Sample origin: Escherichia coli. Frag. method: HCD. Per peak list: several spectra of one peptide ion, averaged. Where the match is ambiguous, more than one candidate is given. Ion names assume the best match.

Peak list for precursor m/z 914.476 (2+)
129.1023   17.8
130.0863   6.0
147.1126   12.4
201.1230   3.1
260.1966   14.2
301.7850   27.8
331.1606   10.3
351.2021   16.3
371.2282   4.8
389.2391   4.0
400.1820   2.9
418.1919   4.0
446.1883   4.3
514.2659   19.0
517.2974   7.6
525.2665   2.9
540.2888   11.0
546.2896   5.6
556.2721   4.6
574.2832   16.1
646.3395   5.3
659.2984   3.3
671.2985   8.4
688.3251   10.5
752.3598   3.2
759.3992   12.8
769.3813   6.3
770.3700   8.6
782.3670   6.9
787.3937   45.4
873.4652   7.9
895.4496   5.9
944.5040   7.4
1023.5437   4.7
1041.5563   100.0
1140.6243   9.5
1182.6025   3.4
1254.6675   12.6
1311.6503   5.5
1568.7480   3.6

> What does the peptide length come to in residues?
It contains 18 residues.

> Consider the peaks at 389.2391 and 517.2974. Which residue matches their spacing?
They sit 128.0583 apart, and that matches glutamine (Q) (residue mass 128.0586).

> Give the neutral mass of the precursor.
By the relation M = (m/z − 1.00728) × 2, M is 1826.937 Da.

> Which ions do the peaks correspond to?
129.1023 y(1)-H2O, 130.0863 y(1)-NH3, 147.1126 y(1), 260.1966 y(2), 331.1606 b(3), 371.2282 y(3)-H2O, 389.2391 y(3), 400.1820 b(4)-H2O, 418.1919 b(4), 517.2974 y(4), 525.2665 internal-PAGGIE, 546.2896 a(6), 556.2721 b(6)-H2O, 574.2832 b(6), 646.3395 y(5), 671.2985 b(7)-NH3, 688.3251 b(7), 759.3992 a(8), 769.3813 b(8)-H2O, 770.3700 b(8)-NH3, 787.3937 b(8), 873.4652 y(8), 944.5040 y(9), 1023.5437 y(10)-H2O, 1041.5563 y(10), 1140.6243 y(11), 1182.6025 b(13), 1254.6675 y(12), 1311.6503 b(14), 1568.7480 b(16)

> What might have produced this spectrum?
1. KSDSGVNVPAGGIEQELK, 99%

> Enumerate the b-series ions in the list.
b3, b4, b6, b7, b8, b13, b14 and b16.

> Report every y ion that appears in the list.
y1, y2, y3, y4, y5, y8, y9, y10, y11 and y12.

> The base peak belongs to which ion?
At m/z 1041.5563 the ion is y(10), which denotes the last 10 residues (PAGGIEQELK), charge 1+.

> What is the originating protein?
Coupling protein TraD (traD, P09130), residues 634 to 651.